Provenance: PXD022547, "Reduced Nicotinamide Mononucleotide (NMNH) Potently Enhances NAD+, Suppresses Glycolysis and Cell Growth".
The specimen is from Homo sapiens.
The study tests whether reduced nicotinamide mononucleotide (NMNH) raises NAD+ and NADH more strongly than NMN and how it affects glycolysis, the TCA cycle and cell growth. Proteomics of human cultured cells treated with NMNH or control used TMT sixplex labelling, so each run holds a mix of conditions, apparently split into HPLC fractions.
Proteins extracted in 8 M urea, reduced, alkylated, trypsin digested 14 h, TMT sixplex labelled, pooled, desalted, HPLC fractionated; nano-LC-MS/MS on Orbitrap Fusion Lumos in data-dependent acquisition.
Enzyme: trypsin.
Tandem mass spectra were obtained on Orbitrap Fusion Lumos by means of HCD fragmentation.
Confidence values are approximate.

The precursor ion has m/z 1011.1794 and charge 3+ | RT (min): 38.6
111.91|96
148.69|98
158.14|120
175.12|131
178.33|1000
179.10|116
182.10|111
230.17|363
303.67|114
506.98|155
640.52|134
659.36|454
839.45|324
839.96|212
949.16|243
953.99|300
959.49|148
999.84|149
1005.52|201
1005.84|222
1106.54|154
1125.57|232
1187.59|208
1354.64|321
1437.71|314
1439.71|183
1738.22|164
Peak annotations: 175.12 y1, 1125.57 y9, 1354.64 y11, 949.16 y19^3+, 659.36 b4, 959.49 b6, 1106.54 b7, 839.45 b10^2+, 953.99 b12^2+, 1005.52 p-NH3^3+, 230.17 tag ion
Hits:
1. ADK(tmt)DYHFK(tmt)VDNDENEHQLSLR, probability 90%
Modified residues: a TMT 6/10/11-plex tag on K3 and a TMT 6/10/11-plex tag on K8
Elemental formula: C126[13C]8H205N35[15N]2O43
Theoretical neutral mass: 3030.5201 Da
Mass error: -1.2 ppm
Cleavages seen: 7 of 20
From protein: Nucleophosmin (NPM1, P06748)
Residues: 25-45
Species: Homo sapiens
Residues whose order the peaks leave open: A1-D2, K3-D4, Y5-H6, K8-D10, N11-D12, E13-L20